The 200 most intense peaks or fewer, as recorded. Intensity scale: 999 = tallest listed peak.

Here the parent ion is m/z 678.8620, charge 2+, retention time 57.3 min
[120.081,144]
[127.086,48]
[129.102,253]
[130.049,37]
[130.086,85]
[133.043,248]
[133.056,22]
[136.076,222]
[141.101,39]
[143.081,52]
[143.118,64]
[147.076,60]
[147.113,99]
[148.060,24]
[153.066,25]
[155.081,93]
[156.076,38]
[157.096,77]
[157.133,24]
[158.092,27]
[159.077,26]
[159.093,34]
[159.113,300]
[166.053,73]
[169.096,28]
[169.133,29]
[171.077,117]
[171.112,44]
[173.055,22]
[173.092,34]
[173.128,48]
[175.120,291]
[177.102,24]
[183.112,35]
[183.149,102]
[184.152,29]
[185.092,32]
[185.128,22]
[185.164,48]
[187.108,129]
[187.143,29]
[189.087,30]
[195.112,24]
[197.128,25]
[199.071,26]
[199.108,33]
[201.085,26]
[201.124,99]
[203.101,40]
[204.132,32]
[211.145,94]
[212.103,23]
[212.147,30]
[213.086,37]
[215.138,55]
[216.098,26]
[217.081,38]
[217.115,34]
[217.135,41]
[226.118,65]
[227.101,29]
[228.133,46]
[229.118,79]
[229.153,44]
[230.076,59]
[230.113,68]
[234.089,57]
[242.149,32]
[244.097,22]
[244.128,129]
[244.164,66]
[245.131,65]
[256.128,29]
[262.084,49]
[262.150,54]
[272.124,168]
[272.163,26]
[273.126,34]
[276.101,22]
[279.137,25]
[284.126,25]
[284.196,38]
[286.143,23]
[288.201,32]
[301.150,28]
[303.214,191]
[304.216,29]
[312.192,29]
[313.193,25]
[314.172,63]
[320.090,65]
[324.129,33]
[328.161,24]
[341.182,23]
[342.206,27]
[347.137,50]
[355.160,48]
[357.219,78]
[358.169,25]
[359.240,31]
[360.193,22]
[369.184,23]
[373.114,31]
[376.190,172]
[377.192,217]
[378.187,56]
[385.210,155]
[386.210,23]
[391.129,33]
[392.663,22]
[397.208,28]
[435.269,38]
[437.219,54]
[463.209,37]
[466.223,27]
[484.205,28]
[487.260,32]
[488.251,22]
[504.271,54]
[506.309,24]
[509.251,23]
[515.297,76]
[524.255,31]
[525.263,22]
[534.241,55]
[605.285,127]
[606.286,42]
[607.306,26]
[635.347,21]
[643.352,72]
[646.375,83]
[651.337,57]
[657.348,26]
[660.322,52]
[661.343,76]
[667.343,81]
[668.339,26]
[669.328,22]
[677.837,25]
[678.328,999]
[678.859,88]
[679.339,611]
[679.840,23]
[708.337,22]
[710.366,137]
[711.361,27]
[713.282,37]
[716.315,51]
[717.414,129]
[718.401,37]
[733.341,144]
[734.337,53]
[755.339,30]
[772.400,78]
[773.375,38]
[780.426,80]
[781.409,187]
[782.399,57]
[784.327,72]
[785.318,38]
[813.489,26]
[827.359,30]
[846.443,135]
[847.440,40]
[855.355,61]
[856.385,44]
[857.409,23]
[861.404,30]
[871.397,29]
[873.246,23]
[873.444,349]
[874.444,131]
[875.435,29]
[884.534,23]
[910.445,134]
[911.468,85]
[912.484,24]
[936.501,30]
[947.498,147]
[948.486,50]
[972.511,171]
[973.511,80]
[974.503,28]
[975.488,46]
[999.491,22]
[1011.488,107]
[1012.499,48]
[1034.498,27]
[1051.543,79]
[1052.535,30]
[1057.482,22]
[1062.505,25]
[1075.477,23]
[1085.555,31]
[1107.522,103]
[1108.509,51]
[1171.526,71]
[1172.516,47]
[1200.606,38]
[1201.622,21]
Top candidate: [+43.0058]-LDLVTEQPDKR (good)
Formula: C57H97N17O21
Mass error: +3.6 ppm
Intensity explained: 20%
Bond coverage: 9 of 10
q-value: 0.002
Observed mass: 1355.709 Da
Annotation: 129.102 = a(1), 157.096 = b(1), 158.092 = y(1)-NH3, 175.120 = y(1), 244.128 = a(2), 272.124 = b(2), 273.126 = b(2) isotope, 303.214 = y(2), 304.216 = y(2) isotope, 341.182 = int. PDK, 355.160 = int. EQP, 357.219 = a(3), 378.187 = y(6)-NH3 2+, 385.210 = b(3), 386.210 = b(3) isotope, 437.219 = y(7) 2+, 515.297 = y(4), 643.352 = y(5), 678.859 = prec 2+, 772.400 = y(6), 873.444 = y(7), 874.444 = y(7) isotope, 972.511 = y(8), 973.511 = y(8) isotope, 1200.606 = y(10)

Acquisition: The sample originates from Sporothrix sp. Proteins were cut into peptides with trypsin. Instrument and fragmentation method: Orbitrap Exploris 480, HCD.